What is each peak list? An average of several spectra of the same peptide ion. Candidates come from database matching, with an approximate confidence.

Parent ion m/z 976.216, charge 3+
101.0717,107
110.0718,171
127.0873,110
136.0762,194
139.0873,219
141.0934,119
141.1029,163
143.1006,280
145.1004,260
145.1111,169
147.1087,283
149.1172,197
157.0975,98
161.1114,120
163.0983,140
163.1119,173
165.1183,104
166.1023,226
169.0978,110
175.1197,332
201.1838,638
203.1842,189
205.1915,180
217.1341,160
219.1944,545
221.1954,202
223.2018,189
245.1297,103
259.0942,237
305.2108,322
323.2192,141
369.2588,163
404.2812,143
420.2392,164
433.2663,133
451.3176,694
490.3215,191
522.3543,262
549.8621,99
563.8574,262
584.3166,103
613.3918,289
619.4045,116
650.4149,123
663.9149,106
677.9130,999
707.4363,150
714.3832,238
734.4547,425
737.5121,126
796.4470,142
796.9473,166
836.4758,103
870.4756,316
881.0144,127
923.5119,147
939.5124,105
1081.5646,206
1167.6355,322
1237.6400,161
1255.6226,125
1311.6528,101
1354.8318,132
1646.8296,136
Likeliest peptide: (itraq8)-K(itraq8)IEFVEIYEPFSEGQAK(itraq8), confident, 99%
Calculated monoisotopic mass: 2925.6256 Da
Protein: Glutamate synthase [NADPH] small chain (gltD, P09832)
Location: 25-41
Fragment matches:
101.0717,107 <Q immonium>
110.0718,171 <?>
127.0873,110 <?>
136.0762,194 <Y immonium>
139.0873,219 <?>
141.0934,119 <?>
141.1029,163 <?>
143.1006,280 <?>
145.1004,260 <?>
145.1111,169 <?>
147.1087,283 <?>
149.1172,197 <?>
157.0975,98 <?>
161.1114,120 <?>
163.0983,140 <?>
163.1119,173 <?>
165.1183,104 <?>
166.1023,226 <?>
169.0978,110 <?>
175.1197,332 <?>
201.1838,638 <?>
203.1842,189 <?>
205.1915,180 <?>
217.1341,160 <?>
219.1944,545 <?>
221.1954,202 <?>
223.2018,189 <?>
245.1297,103 <?>
259.0942,237 <?>
305.2108,322 <tag ion>
323.2192,141 <?>
369.2588,163 <b1^2+>
404.2812,143 <?>
420.2392,164 <?>
433.2663,133 <?>
451.3176,694 <y1>
490.3215,191 <b3^2+>
522.3543,262 <y2>
549.8621,99 <?>
563.8574,262 <b4^2+>
584.3166,103 <y8^2+>
613.3918,289 <b5^2+>
619.4045,116 <?>
650.4149,123 <y3>
663.9149,106 <?>
677.9130,999 <b6^2+>
707.4363,150 <y4>
714.3832,238 <?>
734.4547,425 <b7^2+>
737.5121,126 <b1>
796.4470,142 <?>
796.9473,166 <?>
836.4758,103 <y5>
870.4756,316 <?>
881.0144,127 <?>
923.5119,147 <y6>
939.5124,105 <?>
1081.5646,206 <?>
1167.6355,322 <y8>
1237.6400,161 <?>
1255.6226,125 <?>
1311.6528,101 <?>
1354.8318,132 <b6>
1646.8296,136 <?>

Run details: The sample was taken from Escherichia coli. Which fragmentation method? HCD.